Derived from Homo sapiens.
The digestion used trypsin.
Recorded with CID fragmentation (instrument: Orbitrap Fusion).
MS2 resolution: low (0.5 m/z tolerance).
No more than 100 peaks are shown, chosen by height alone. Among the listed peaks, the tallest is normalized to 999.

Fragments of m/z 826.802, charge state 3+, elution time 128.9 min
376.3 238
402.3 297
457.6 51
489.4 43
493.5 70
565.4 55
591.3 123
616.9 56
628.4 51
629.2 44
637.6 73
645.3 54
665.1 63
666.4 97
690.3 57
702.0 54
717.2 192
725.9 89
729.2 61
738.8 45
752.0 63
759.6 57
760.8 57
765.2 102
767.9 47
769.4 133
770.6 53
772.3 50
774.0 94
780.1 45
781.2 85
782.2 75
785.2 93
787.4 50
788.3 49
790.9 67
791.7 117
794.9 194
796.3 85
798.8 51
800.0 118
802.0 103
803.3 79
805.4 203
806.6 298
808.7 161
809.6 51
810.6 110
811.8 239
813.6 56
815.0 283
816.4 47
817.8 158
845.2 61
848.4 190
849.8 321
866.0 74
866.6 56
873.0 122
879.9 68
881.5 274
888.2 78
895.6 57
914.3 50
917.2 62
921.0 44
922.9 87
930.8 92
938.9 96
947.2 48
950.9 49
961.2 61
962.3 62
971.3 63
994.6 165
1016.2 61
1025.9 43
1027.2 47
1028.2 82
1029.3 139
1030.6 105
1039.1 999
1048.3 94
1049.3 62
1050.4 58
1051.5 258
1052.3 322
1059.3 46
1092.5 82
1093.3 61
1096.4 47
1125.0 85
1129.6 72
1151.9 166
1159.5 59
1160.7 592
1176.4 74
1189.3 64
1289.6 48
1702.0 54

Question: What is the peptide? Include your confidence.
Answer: (+229.16)-GDSIDQC(+57.02)ALIQSIK(+229.16)DK(+229.16)
Estimated confidence: 0.99
Other candidates: none

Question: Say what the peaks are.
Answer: {"376.3": "y1", "848.4": "y3", "702.0": "y8^2+", "817.8": "y10^2+", "881.5": "y11^2+", "938.9": "y12^2+", "1039.1": "y14^2+", "402.3": "b2", "489.4": "b3", "717.2": "b5", "994.6": "b14^2+", "1052.3": "b15^2+"}